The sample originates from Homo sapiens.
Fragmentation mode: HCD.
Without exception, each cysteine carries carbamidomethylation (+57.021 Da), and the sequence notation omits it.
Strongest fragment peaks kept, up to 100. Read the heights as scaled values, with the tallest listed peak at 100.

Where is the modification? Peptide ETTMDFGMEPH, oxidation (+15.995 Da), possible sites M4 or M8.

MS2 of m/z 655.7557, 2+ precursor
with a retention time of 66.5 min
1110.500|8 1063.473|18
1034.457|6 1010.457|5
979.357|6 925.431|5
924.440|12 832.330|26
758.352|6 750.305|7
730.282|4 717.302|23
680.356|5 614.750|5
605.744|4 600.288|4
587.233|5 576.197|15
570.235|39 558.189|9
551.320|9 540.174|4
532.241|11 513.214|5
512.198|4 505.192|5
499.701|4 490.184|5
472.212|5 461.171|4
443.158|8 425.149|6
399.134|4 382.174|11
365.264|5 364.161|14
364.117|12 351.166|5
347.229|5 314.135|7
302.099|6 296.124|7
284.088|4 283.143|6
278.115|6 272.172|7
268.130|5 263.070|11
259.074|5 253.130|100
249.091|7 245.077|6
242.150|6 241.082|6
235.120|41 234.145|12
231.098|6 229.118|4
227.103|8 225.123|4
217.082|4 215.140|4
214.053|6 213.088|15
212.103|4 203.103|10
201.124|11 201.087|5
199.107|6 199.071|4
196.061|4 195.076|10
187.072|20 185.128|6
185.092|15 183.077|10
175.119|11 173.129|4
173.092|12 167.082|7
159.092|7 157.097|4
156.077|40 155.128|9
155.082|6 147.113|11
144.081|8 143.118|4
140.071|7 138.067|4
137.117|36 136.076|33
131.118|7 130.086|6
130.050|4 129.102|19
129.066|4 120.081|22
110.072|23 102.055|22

Judged by y(5) at 570.235, y(6) at 717.302 and y(7) at 832.330, the fit is to M4 and not to M8. The location is M4: ETTM(ox)DFGMEPH.

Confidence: 0.99
Marked peaks:
102.055 → a(1)
110.072 → H immonium
120.081 → F immonium
138.067 → y(1)-H2O
156.077 → y(1)
203.103 → a(2)
213.088 → b(2)-H2O
231.098 → b(2)
235.120 → y(2)-H2O
253.130 → y(2)
314.135 → b(3)-H2O
364.117 → TM(ox)D internal
364.161 → y(3)-H2O
382.174 → y(3)
461.171 → b(4)-H2O
490.184 → y(8)++
513.214 → y(4)
570.235 → y(5)
576.197 → b(5)-H2O
717.302 → y(6)
832.330 → y(7)
979.357 → y(8)